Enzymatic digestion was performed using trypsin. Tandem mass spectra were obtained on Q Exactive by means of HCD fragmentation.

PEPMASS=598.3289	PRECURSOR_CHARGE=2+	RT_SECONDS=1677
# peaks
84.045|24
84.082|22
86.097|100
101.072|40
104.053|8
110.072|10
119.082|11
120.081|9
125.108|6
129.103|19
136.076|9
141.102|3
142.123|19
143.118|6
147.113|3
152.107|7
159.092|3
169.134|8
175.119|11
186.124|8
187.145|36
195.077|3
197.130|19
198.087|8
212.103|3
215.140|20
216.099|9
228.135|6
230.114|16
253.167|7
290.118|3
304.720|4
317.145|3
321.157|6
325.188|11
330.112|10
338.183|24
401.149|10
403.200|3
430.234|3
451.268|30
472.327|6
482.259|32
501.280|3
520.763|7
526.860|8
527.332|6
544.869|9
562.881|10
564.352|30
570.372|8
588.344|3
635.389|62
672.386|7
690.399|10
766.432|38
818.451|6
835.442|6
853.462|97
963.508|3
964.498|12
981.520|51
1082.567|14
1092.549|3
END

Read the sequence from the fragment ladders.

Precursor (2+) at m/z 598.3289: neutral mass 1194.643 Da.

y series, read from the C-terminus, beginning at water plus a proton (19.018):
y2 338.183: +319.165 = a gap (could be R + Y, in either order)
y3 451.268: +113.085 = L/I
y4 564.352: +113.084 = L/I
y5 635.389: +71.037 = A
y6 766.432: +131.043 = M
y7 853.462: +87.030 = S
y8 981.520: +128.058 = Q
y9 1082.567: +101.047 = T
Subtracting the last y ion from MH+: 113.08 = L/I

We read the b series from the N-terminus, starting from a proton (1.007):
b2 215.140: +214.133 = a gap (could be L/I + T, in either order)
b4 430.234: +215.094 = a gap (could be N + T, or Q + S, in either order)

That gives LTQSMALL[319.165 Da]; these steps do not settle the rest. L = Leu or Ile.

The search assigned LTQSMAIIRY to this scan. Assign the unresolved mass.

RY weighs 319.164, for the gap of 319.165.
Total: 1194.643 Da calculated, 1194.643 Da from the precursor.

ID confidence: 99%
Marked peaks:
imm Q-NH3 84.05
imm L/I 86.10
imm Q 101.07
imm M 104.05
imm Y 136.08
a2 187.15
b2-H2O 197.13
int QS-H2O 198.09
int TQ-H2O 212.10
b2 215.14
int QS 216.10
int TQ 230.11
int SMA 290.12
int TQS 317.15
y2-NH3 321.16
b3-H2O 325.19
y2 338.18
int SMAI 403.20
b4 430.23
y3 451.27
y8-H2O++ 482.26
y4 564.35
y5 635.39
y6 766.43
y7 853.46
y8-H2O 963.51
y8-NH3 964.50
y8 981.52
y9 1082.57